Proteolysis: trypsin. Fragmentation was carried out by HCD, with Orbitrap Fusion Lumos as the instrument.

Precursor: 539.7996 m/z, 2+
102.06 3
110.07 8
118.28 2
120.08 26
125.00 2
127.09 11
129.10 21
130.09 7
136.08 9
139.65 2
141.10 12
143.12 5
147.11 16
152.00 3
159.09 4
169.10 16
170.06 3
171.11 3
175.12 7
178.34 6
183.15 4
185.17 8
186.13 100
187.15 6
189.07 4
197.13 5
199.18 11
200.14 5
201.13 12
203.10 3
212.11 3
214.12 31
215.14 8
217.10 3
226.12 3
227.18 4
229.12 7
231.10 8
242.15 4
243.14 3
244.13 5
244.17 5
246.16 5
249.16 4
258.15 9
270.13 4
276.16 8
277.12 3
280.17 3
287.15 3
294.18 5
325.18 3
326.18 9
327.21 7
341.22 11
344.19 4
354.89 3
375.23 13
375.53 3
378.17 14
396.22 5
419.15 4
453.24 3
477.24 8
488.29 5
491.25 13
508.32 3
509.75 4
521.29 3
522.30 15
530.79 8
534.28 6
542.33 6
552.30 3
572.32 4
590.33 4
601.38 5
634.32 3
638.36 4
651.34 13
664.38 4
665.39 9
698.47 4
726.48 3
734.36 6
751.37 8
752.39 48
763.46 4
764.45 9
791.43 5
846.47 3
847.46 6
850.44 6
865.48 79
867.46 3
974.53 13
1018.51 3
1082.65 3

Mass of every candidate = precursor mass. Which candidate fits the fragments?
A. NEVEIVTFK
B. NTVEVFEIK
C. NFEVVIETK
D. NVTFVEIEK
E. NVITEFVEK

E
The matched b and y ions number 2 for A, 1 for B, 1 for C, 4 for D and 10 for E.

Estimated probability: 99%
Ions assigned:
  186.13 a2
  865.48 y7
  752.39 y6
  214.12 b2
  120.08 imm(F)
  129.10 y1-H2O
  147.11 y1
  522.30 y4
  378.17 internal TEF
  375.23 y3
  651.34 y5
  491.25 internal ITEF
  201.13 internal VE-CO
  258.15 y2-H2O
  326.18 y5++
  276.16 y2
  477.24 internal TEFV
  231.10 internal TE
  215.14 internal IT
  530.79 prec-H2O++
  229.12 internal VE
  327.21 b3
  130.09 y1-NH3
  187.15 internal IT-CO
  847.46 y7-H2O
  197.13 internal IT-H2O
  344.19 internal ITE
  634.32 y5-NH3
  277.12 internal EF
  203.10 internal TE-CO
  102.06 imm(E)